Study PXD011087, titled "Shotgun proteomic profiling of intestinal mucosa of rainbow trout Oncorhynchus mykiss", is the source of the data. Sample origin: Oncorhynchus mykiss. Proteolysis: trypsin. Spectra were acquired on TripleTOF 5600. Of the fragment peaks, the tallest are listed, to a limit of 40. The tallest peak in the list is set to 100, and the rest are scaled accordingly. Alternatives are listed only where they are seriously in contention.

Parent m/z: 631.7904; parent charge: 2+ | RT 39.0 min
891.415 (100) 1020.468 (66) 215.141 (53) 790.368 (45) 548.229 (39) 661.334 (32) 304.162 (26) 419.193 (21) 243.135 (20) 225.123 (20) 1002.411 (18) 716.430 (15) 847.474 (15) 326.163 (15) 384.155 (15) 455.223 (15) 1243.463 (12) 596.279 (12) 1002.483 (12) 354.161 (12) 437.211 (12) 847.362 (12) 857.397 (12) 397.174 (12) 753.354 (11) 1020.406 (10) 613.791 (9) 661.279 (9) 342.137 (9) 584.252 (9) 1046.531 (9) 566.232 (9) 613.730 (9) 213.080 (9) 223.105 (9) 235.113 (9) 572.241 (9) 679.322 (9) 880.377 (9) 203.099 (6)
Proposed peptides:
#1 ELETELEDER [almost certain]
Modifications: none
Theoretical neutral mass: 1261.5674 Da
Mass error: -0.9 ppm
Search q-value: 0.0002
Precursor neutral mass: 1261.566 Da
Marked peaks:
215.141  a2
225.123  b2-H2O
243.135  b2
304.162  y2
354.161  b3-H2O
419.193  y3
437.211  y7-H2O^2
455.223  b4-H2O
548.229  y4
584.252  b5-H2O
661.334  y5
790.368  y6
891.415  y7
1020.468  y8